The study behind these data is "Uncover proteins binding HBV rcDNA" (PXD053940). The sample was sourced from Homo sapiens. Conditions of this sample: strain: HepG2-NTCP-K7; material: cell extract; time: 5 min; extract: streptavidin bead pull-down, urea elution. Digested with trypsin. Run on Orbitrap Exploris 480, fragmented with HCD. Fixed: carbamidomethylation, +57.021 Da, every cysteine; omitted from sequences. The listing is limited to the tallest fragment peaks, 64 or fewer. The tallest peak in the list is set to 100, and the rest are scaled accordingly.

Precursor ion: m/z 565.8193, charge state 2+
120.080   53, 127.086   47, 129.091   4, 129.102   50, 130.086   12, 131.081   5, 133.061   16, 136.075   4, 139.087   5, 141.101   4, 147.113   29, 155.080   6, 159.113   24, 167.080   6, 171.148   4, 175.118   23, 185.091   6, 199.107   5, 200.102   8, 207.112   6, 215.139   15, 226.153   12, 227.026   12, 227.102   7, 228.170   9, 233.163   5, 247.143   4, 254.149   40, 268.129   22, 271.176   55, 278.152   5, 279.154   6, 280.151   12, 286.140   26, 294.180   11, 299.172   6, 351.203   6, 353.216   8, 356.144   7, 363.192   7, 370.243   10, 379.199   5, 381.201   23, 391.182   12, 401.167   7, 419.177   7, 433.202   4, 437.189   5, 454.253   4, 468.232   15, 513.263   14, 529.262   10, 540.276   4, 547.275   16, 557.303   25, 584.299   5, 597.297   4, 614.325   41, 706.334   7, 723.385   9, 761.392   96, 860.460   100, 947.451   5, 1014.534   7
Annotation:
- y8, 860.460
- y7, 761.392
- b2, 271.176
- F immonium, 120.080
- int. GP-CO, 127.086
- y6, 614.325
- b2-NH3, 254.149
- int. GVE, 286.140
- y5, 557.303
- y7++, 381.201
- y1, 175.118
- int. GVE-H2O, 268.129
- b3, 370.243
- b3-NH3, 353.216
- y9-NH3, 1014.534
- int. GP, 155.080
- y5++, 279.154
- y6-NH3, 597.297
- y5-NH3, 540.276
- int. VF, 247.143
Peptide call: VK[+43.0058]VFGPGVER, probability 70%; alternatively [+43.0058]-VKVFGPGVER, probability 20%
Source protein: Filamin-B (FLNB, O75369); Residues: 745-754; Measured neutral mass: 1129.624 Da